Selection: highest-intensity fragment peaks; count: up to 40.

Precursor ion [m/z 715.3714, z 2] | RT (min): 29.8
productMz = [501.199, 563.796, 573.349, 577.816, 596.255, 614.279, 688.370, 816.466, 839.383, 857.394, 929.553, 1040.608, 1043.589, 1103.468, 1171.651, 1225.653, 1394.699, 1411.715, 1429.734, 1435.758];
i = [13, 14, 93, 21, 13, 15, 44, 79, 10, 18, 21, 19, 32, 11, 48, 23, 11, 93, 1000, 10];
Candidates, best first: {"EEQNLKDLRVW": "99%"}
Modified residues: none | Elemental formula: C63H100N18O20 | Monoisotopic mass: 1428.7361 Da | Mass error: -5.5 ppm | Backbone bonds with an ion: 8 of 10 | Order taken from the database: L8-R9
Identified fragments: {"573.349": "y4", "688.370": "y5", "816.466": "y6", "929.553": "y7", "1043.589": "y8", "1171.651": "y9", "501.199": "b4", "614.279": "b5", "857.394": "b7", "563.796": "b9²⁺", "1225.653": "b10", "577.816": "y9-NH3²⁺", "596.255": "b5-H2O", "839.383": "b7-H2O", "1429.734": "prec"}

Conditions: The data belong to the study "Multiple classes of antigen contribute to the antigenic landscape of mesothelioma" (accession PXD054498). This sample is of Homo sapiens origin. Experimental condition: material: pleural effusion cells; clinical group: epithelioid malignant pleural mesothelioma; extract: HLA class I peptides (W6/32 immunoprecipitation). Proteolytic digestion was not part of the sample preparation. The measurements were made on Bruker Daltonics timsTOF series.